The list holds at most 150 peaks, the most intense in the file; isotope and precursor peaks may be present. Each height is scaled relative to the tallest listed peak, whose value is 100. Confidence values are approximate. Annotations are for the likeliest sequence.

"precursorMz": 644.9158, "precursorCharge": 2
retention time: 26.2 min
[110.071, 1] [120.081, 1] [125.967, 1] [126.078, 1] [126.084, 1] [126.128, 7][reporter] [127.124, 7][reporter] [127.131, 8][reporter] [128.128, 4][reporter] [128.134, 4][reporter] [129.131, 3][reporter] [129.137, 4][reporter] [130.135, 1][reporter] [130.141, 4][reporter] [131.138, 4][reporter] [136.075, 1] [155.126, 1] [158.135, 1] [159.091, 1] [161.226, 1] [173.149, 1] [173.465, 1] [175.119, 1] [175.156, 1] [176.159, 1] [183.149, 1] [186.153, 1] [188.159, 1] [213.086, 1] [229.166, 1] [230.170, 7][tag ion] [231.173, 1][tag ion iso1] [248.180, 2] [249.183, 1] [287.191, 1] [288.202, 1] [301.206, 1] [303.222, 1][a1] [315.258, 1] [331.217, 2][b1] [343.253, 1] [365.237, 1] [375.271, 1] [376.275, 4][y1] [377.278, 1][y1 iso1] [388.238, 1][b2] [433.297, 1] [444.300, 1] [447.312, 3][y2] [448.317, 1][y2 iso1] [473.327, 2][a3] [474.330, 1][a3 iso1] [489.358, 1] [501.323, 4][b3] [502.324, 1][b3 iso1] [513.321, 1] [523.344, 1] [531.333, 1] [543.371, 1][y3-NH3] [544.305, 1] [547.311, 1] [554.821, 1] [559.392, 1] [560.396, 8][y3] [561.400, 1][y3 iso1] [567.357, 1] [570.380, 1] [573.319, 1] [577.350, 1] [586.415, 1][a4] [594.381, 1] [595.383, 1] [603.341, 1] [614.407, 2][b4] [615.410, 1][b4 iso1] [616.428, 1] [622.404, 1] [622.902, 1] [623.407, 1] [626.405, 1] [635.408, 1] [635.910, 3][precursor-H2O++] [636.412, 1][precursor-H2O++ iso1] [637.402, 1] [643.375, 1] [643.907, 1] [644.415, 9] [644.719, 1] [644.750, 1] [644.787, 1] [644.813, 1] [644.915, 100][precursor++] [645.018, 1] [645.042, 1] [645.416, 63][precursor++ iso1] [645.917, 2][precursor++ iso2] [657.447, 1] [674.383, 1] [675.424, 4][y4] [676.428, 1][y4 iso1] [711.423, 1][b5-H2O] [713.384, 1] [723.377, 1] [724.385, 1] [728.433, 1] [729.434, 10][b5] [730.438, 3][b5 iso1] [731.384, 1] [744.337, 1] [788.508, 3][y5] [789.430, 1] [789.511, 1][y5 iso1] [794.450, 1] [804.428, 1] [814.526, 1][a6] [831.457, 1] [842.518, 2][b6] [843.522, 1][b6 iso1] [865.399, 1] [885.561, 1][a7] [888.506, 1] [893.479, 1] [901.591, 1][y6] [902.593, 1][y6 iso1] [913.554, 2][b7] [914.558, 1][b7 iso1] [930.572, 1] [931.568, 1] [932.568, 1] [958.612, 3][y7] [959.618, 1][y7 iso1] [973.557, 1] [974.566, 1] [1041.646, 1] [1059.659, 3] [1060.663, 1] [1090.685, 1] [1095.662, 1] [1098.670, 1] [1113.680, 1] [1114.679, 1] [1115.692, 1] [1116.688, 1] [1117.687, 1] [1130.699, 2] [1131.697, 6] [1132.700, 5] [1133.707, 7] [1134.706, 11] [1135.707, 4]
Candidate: [TMT6plex]-TGLLDLAK[TMT6plex] (99%)
Mods: a TMT 6/10/11-plex tag on the N-terminus and a TMT 6/10/11-plex tag on K8 | Chemical formula: C53[13C]8H107N11[15N]2O16 | Calculated monoisotopic mass: 1287.8168 Da | Error: +0.2 ppm | Explained intensity: 78% | Cleavages seen: 7 of 7 | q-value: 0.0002 | Neutral mass: 1287.817 Da

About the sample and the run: Source organism: Thermochaetoides thermophila. Digestion protease: trypsin. Mass spectrometer: Q Exactive Plus. Fragmentation method: HCD.